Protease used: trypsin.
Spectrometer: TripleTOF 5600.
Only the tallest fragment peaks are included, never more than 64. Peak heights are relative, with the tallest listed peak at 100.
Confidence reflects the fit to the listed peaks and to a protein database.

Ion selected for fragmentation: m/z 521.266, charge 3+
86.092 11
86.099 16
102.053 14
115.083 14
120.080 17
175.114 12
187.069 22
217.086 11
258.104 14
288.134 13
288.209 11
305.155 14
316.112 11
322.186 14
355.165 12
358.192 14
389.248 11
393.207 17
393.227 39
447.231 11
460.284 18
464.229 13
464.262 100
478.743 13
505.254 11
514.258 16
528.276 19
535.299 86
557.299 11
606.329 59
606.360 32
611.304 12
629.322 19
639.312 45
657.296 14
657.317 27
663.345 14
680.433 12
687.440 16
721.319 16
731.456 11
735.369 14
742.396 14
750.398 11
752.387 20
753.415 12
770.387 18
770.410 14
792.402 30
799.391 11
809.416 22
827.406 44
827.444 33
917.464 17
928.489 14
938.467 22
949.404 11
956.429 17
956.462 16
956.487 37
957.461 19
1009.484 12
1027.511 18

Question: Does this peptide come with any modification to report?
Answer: No, there is none to report.

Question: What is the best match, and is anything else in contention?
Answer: {"ELREELGEAAAAFR": 0.99}

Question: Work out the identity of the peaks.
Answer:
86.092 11 ?
86.099 16 Imm-L/I
102.053 14 a1
115.083 14 ?
120.080 17 Imm-F
175.114 12 ?
187.069 22 ?
217.086 11 ?
258.104 14 ?
288.134 13 ?
288.209 11 ?
305.155 14 y2-NH3
316.112 11 ?
322.186 14 y2
355.165 12 ?
358.192 14 ?
389.248 11 ?
393.207 17 ?
393.227 39 y3
447.231 11 y4-NH3
460.284 18 ?
464.229 13 ?
464.262 100 y4
478.743 13 b8++
505.254 11 b9-H2O++
514.258 16 b9++
528.276 19 b4
535.299 86 y5
557.299 11 ?
606.329 59 y6
606.360 32 ?
611.304 12 ?
629.322 19 a5
639.312 45 b5-H2O
657.296 14 ?
657.317 27 b5
663.345 14 ?
680.433 12 ?
687.440 16 ?
721.319 16 ?
731.456 11 ?
735.369 14 y7
742.396 14 ?
750.398 11 ?
752.387 20 b6-H2O
753.415 12 ?
770.387 18 ?
770.410 14 b6
792.402 30 y8
799.391 11 ?
809.416 22 b7-H2O
827.406 44 ?
827.444 33 ?
917.464 17 ?
928.489 14 ?
938.467 22 b8-H2O
949.404 11 ?
956.429 17 ?
956.462 16 b8
956.487 37 ?
957.461 19 b8 iso1
1009.484 12 b9-H2O
1027.511 18 b9